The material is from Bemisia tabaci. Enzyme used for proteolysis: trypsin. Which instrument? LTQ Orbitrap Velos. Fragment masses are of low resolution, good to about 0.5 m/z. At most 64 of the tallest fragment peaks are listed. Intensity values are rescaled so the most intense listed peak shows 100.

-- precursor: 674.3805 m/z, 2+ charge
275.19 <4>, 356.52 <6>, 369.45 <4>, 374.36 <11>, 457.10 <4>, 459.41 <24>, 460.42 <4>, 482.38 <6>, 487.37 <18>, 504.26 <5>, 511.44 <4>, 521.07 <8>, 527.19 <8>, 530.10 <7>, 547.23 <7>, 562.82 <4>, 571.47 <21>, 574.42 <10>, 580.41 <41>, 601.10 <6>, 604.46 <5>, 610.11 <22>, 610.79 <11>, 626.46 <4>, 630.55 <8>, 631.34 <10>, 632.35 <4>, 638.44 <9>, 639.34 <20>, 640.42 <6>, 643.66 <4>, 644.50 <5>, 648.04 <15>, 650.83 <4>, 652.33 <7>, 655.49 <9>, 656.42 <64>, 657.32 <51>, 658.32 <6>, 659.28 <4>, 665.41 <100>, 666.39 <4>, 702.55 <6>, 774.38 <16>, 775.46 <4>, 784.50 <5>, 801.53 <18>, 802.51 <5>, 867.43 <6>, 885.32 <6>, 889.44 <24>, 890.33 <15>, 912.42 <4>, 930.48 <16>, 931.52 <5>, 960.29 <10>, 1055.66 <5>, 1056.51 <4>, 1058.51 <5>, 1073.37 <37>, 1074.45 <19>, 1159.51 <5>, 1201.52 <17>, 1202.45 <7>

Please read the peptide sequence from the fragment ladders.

The neutral mass calculated from the precursor m/z 674.3805 and charge 2+ is 1346.746 Da.

Stepping through the y ions from the C-terminus, beginning from water plus a proton (19.018):
y2 275.19: +256.17 = perhaps K/Q + K/Q
y4 459.41: +184.22 = tentatively A + L/I, or P + S, order unknown
y5 574.42: +115.01 = D
y7 801.53: +227.11 = tentatively A + R, or K/Q + V, or L/I + N, order unknown
y8 930.48: +128.95 = E
y9 1058.51: +128.03 = K/Q
y10 1159.51: +101.00 = T
Difference between MH+ and the last y ion: 188.24 = tentatively G + M, or S + T, order unknown

b-ion ladder, read starting at the N-terminus, from a single proton (1.007):
b 547.23: +546.22 = an unassigned stretch
b 774.38: +227.15 = tentatively A + R, or K/Q + V, or L/I + N, order unknown
b 889.44: +115.06 = D
b 960.29: +70.85 = A
b 1073.37: +113.08 = L/I
b 1201.52: +128.15 = K/Q
Delta mass, final b ion to full peptide (MH+ minus water): 128.22 = K/Q

So far the sequence reads [188.24]T(K/Q)E[227.15]DAL(K/Q)(K/Q), with masses in place of the unread parts. Leu and Ile weigh the same, so both are written L.

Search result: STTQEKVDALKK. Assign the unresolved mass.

188.24: ST, 188.080 by calculation
227.15: KV, 227.163 by calculation
Calculated mass 1346.741 Da; observed 1346.746 Da.

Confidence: 0.99
Peaks accounted for: {"275.19": "y2", "459.41": "y4", "460.42": "y4 isotope", "547.23": "b5", "571.47": "y10-H2O 2+", "574.42": "y5", "580.41": "y10 2+", "631.34": "y11 2+", "655.49": "y6-H2O", "656.42": "y6-NH3", "665.41": "parent-H2O 2+", "774.38": "b7", "775.46": "b7 isotope", "784.50": "y7-NH3", "801.53": "y7", "802.51": "y7 isotope", "889.44": "b8", "890.33": "b8 isotope", "912.42": "y8-H2O", "930.48": "y8", "931.52": "y8 isotope", "960.29": "b9", "1055.66": "b10-H2O", "1058.51": "y9", "1073.37": "b10", "1074.45": "b10 isotope", "1159.51": "y10", "1201.52": "b11", "1202.45": "b11 isotope"}